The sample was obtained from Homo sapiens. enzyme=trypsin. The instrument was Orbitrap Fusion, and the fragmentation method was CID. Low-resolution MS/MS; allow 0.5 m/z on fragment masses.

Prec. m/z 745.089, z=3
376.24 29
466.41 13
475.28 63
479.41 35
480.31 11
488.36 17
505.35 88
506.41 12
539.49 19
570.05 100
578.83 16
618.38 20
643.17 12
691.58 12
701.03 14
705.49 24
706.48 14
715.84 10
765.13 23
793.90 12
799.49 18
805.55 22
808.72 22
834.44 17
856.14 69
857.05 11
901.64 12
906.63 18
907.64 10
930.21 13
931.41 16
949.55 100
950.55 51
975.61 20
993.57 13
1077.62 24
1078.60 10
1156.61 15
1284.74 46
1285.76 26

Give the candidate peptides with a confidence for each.
(+229.16)-YVSLITSYQPFSLEK(+229.16) (firm)

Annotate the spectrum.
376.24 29 y1
466.41 13 unknown
475.28 63 y6++
479.41 35 unknown
480.31 11 unknown
488.36 17 y2-NH3 or b7-H2O++
505.35 88 y2
506.41 12 y2 M+1
539.49 19 y7++
570.05 100 b8-H2O++
578.83 16 b8++
618.38 20 y3
643.17 12 b9++
691.58 12 b10++
701.03 14 unknown
705.49 24 y4
706.48 14 y4 M+1
715.84 10 unknown
765.13 23 b11++
793.90 12 unknown
799.49 18 b12-H2O++
805.55 22 b5
808.72 22 b12++
834.44 17 y5-H2O
856.14 69 b13-H2O++
857.05 11 unknown
901.64 12 unknown
906.63 18 b6
907.64 10 b6 M+1
930.21 13 unknown
931.41 16 unknown
949.55 100 y6
950.55 51 y6 M+1
975.61 20 b7-H2O
993.57 13 b7
1077.62 24 y7
1078.60 10 y7 M+1
1156.61 15 b8
1284.74 46 b9
1285.76 26 b9 M+1

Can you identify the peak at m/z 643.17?
m/z 643.17 represents b9++, namely the first 9 residues (YVSLITSYQ), charge 2+.

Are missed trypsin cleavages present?
None were missed.

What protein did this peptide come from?
Interferon gamma receptor 1 (IFNGR1, P15260), residues 304 to 318.

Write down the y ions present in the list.
y1, y2, y3, y4, y6 and y7.